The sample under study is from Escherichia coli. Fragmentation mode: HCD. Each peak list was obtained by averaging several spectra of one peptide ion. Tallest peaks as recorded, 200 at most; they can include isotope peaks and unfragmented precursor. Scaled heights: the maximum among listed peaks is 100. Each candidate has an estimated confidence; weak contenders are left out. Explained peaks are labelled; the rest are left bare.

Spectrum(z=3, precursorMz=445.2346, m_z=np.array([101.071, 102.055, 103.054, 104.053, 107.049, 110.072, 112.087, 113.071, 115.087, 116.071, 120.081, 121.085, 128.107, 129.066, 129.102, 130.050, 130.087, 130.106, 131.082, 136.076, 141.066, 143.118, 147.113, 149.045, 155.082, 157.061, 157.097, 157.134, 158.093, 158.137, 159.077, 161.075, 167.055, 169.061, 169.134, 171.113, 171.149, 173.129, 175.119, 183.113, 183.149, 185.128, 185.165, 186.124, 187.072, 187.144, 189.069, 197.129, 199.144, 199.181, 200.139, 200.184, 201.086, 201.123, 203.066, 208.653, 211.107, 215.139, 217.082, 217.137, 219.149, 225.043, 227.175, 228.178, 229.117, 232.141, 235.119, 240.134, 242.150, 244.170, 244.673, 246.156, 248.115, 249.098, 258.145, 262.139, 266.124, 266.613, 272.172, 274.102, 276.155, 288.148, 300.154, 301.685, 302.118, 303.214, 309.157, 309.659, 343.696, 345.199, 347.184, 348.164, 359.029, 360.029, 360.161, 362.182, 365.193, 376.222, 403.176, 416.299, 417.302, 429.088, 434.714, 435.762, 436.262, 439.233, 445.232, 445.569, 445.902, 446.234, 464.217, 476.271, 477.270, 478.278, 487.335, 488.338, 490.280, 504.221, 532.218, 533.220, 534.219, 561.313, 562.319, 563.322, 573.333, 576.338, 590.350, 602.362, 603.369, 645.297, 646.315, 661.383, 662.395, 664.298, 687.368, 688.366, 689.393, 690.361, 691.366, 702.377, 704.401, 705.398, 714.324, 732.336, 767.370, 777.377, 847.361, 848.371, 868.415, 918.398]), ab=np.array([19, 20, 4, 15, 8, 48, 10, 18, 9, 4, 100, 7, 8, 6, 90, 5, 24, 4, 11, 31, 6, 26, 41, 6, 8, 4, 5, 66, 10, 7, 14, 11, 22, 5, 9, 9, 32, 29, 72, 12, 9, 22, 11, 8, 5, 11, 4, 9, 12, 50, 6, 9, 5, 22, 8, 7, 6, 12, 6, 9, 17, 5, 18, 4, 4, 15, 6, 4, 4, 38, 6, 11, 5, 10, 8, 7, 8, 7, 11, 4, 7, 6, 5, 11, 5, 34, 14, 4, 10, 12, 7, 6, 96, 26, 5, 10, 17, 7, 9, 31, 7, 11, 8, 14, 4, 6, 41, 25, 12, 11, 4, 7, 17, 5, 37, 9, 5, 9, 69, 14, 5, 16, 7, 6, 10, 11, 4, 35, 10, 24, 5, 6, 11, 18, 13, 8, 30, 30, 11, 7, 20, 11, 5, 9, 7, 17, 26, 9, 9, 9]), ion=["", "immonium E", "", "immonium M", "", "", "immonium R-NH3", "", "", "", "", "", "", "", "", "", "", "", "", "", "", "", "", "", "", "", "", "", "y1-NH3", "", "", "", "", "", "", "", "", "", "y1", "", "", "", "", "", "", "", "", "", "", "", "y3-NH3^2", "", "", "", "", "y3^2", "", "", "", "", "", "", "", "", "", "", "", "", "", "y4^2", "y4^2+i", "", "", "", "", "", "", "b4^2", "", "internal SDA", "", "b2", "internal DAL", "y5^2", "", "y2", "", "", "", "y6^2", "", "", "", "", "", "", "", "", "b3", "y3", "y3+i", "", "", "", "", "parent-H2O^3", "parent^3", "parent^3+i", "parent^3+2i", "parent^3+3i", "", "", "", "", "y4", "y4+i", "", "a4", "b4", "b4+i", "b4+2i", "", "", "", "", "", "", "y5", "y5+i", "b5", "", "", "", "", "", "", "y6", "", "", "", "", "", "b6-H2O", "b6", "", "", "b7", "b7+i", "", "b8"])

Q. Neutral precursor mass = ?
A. 1332.682 Da, found by subtracting 1.00728 from the m/z and multiplying the difference by 3.

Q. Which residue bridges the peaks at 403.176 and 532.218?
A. The spacing comes out at 129.042. That corresponds to glutamate (E), residue mass 129.043.

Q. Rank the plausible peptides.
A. MRDELSDALKR
Posterior probability: 99%

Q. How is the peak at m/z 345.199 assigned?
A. m/z 345.199 = y6^2; the last 6 residues (SDALKR), charge 2+.

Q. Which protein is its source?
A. Nus factor SuhB (suhB, P0ADG4), residues 257 to 267.

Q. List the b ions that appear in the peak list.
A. b2, b3, b4, b5, b6, b7 and b8.

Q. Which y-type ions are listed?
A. y1, y2, y3, y4, y5 and y6.